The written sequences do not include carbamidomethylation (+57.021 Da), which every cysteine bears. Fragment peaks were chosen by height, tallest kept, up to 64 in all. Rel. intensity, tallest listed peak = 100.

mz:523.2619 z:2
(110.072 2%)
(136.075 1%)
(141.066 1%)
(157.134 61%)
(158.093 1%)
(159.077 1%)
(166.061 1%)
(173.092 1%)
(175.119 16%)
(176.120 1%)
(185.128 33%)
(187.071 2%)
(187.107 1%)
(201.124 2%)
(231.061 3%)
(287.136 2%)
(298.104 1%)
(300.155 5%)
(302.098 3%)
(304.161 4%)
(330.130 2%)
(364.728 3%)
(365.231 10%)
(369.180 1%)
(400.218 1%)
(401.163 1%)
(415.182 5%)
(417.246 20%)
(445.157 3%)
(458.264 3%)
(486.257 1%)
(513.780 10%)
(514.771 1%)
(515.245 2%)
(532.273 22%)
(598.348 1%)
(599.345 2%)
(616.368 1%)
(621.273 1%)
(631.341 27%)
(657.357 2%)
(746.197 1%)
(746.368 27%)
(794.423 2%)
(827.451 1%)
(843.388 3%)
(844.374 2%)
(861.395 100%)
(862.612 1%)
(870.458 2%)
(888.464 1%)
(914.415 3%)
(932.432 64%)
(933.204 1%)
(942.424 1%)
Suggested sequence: LADDVDLER, 99%
PTMs: none | Elemental formula: C43H72N12O18 | Calculated mass: 1044.5088 Da | Error: +0.5 ppm | Explained intensity: 87% | Backbone bonds with an ion: 8 of 8 | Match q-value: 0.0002 | Protein's organism: Ramazzottius varieornatus | Observed mass: 1044.509 Da | Residues the ladder does not order: none
Ion assignments:
mz,ion
175.119,y1
304.161,y2
417.246,y3
532.273,y4
631.341,y5
746.368,y6
861.395,y7
932.432,y8
185.128,b2
300.155,b3
415.182,b4
158.093,y1-NH3
287.136,y2-NH3
400.218,y3-NH3
515.245,y4-NH3
843.388,y7-H2O
844.374,y7-NH3
914.415,y8-H2O
157.134,a2
159.077,AD-CO internal
187.071,AD internal
231.061,DD internal
302.098,ADD internal
330.130,DDV internal
445.157,DDVD internal
176.120,y1 iso1

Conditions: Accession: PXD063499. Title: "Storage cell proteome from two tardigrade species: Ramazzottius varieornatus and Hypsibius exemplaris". Organisms in this study: Ramazzottius varieornatus and Hypsibius exemplaris. Conditions of this sample: material: storage cells; treatment: starved 48 h. For digestion, trypsin was used. Acquisition details: instrument Orbitrap Exploris 480, fragmentation HCD.